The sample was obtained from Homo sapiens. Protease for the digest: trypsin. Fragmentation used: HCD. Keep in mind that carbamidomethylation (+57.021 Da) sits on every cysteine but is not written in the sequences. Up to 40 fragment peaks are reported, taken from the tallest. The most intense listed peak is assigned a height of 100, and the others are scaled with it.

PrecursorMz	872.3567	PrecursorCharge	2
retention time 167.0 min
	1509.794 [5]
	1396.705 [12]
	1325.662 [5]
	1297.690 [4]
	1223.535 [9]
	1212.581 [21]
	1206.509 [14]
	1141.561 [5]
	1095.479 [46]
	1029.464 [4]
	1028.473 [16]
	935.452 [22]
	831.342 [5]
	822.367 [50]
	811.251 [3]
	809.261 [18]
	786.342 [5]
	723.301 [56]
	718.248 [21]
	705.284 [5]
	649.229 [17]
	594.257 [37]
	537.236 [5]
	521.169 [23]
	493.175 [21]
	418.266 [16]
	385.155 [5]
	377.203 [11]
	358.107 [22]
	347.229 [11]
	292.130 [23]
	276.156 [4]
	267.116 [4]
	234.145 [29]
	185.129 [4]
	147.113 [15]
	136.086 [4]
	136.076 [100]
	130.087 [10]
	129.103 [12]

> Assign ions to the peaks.
* 147.113 = y_1 +K
* 276.156 = y_2 +E
* 377.203 = y_3 +T
* 537.236 = y_4 +C
* 594.257 = y_5 +G
* 723.301 = y_6 +E
* 822.367 = y_7 +V
* 935.452 = y_8 +L
* 1095.479 = y_9 +C
* 1223.535 = y_10 +Q
* 358.107 = b_3 +(pyro)-QDM
* 521.169 = b_4 +Y
* 649.229 = b_5 +Q
* 809.261 = b_6 +C
* 129.103 = y_1-H2O
* 130.087 = y_1-NH3
* 705.284 = y_6-H2O
* 1206.509 = y_10-NH3
* 493.175 = a_4
* 292.130 = int(YQ)
* 136.076 = imm Y

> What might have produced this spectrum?
(pyro)-QDMYQCLVEGCTEK
Estimated confidence: 99%
Next best: nothing close

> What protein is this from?
Zinc finger protein 511 (ZNF511, Q8NB15), residues 141 to 154.

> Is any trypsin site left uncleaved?
There are none.

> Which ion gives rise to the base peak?
m/z 136.076 corresponds to imm Y, i.e. the immonium ion of tyrosine.